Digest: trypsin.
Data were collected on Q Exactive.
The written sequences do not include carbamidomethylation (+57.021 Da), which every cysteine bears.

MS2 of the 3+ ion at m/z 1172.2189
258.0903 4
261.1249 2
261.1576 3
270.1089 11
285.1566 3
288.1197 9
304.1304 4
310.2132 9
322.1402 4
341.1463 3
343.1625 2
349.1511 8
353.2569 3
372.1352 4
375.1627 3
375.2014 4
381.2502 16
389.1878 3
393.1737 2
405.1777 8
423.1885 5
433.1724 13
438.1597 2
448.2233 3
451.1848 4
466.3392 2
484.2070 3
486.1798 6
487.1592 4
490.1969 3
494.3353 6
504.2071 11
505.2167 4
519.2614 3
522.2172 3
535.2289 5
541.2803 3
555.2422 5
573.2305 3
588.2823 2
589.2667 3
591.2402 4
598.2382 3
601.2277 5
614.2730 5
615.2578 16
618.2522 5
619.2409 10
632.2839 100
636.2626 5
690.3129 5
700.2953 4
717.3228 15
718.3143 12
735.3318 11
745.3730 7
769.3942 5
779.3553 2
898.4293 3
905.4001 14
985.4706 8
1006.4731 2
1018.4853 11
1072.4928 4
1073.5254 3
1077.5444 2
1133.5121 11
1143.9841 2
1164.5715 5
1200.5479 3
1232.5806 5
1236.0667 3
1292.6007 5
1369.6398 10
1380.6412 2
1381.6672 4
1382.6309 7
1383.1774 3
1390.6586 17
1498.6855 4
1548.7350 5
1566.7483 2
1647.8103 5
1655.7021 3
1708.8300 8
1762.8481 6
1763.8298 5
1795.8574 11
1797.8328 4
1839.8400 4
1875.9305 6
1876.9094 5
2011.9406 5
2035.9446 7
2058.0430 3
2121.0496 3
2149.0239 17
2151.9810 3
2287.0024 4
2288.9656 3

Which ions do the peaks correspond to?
{"258.09": "int PC", "261.16": "y2", "270.11": "b3-H2O", "285.16": "int ANV", "288.12": "b3", "304.13": "int SAY-H2O", "310.21": "int PVI", "322.14": "int SAY", "349.15": "int YAN", "372.14": "int PCN", "375.20": "y3", "381.25": "int PVIA", "423.19": "a4", "433.17": "b4-H2O", "448.22": "int YANV", "451.18": "b4", "486.18": "int PCNN", "490.20": "int LCDT", "494.34": "int PVIAL", "504.21": "b5-H2O", "522.22": "b5", "535.23": "y4", "615.26": "y5-NH3", "618.25": "b6-H2O", "619.24": "b6-NH3", "632.28": "y5", "636.26": "b6", "717.32": "b7-H2O", "718.31": "b7-NH3", "735.33": "b7", "745.37": "y6", "898.43": "y15 2+", "905.40": "y7", "1006.47": "y17 2+", "1018.49": "y8", "1133.51": "y9", "1143.98": "y19 2+", "1200.55": "y20 2+", "1232.58": "y10", "1236.07": "y21 2+", "1292.60": "y22 2+", "1369.64": "y11", "1381.67": "y24-H2O 2+", "1390.66": "y24 2+", "1498.69": "y12", "1708.83": "y14", "1795.86": "y15", "2011.94": "y17", "2287.00": "y19"}

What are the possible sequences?
ESAYANVPVIALCDTDSPLEHVDICIPCNNK
Confidence in the match: 99%

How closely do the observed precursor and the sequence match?
That is an error of +3.8 ppm, since the calculated m/z is 1172.2144.

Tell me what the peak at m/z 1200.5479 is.
m/z 1200.5479 is y20 2+: the last 20 residues (LCDTDSPLEHVDICIPCNNK), charge 2+.

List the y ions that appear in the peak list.
y2, y3, y4, y5, y6, y7, y8, y9, y10, y11, y12, y14, y15, y17, y19, y20, y21, y22 and y24.

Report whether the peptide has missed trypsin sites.
The peptide contains none.